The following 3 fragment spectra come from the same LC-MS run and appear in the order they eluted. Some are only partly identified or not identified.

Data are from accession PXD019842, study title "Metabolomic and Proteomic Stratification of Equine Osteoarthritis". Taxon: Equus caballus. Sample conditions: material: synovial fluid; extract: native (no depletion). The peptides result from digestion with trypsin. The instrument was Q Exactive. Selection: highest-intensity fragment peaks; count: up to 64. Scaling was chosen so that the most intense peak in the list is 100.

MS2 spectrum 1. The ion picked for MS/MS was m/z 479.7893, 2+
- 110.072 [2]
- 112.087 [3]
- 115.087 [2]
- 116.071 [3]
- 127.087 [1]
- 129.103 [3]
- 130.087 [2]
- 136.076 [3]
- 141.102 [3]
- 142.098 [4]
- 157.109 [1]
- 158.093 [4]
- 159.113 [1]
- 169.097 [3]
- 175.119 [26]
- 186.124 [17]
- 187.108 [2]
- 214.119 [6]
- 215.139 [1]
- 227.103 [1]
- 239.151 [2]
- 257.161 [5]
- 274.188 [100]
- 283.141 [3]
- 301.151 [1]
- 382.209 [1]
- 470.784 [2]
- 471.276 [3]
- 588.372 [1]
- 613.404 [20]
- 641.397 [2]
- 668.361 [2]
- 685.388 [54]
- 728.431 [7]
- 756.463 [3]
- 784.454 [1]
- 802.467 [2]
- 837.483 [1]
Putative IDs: no confident match

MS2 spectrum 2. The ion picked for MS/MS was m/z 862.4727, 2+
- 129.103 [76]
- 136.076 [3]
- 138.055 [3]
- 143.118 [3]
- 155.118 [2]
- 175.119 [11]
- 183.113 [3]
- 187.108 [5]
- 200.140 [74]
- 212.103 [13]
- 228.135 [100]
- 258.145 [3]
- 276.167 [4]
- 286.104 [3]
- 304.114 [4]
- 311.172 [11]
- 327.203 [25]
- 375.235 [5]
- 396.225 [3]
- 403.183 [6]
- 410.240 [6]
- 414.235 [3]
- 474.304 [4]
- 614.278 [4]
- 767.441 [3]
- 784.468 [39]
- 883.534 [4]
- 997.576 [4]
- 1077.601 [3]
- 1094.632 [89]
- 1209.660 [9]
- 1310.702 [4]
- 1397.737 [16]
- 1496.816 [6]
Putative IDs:
#1 [+57.0215]-VAVSTDPNVPNVVVTR, 70%
#2 something else, 30%
Labelled peaks: 175.119 = y1, 276.167 = y2, 375.235 = y3, 474.304 = y4, 784.468 = y7, 883.534 = y8, 997.576 = y9, 1094.632 = y10, 1209.660 = y11, 1310.702 = y12, 1397.737 = y13, 1496.816 = y14, 228.135 = b2, 327.203 = b3, 414.235 = b4, 767.441 = y7-NH3, 1077.601 = y10-NH3, 396.225 = b4-H2O, 129.103 = a1, 200.140 = a2, 187.108 = int VS, 212.103 = int PN, 258.145 = int AVS, 286.104 = int STD-H2O, 304.114 = int STD, 311.172 = int PNV, 403.183 = int VSTD, 410.240 = int VPNV

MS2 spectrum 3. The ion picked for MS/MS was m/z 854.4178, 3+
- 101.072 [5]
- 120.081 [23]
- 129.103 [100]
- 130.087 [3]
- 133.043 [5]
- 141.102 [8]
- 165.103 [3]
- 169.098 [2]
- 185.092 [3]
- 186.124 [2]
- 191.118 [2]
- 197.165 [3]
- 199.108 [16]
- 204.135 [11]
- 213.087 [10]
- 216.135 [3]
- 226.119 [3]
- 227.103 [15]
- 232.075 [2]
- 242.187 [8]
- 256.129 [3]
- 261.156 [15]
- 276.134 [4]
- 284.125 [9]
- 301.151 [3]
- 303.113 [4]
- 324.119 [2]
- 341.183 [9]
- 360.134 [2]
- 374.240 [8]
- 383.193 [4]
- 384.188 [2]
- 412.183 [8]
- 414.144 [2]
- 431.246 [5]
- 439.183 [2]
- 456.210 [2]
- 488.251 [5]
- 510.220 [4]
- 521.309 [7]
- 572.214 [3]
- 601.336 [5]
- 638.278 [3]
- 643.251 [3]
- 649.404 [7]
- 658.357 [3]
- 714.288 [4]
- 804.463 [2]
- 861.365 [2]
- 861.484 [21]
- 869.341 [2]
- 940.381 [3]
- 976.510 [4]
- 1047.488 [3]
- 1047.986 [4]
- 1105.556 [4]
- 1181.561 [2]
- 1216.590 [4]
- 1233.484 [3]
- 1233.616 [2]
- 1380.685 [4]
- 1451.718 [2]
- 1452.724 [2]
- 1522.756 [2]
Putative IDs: no peptide assigned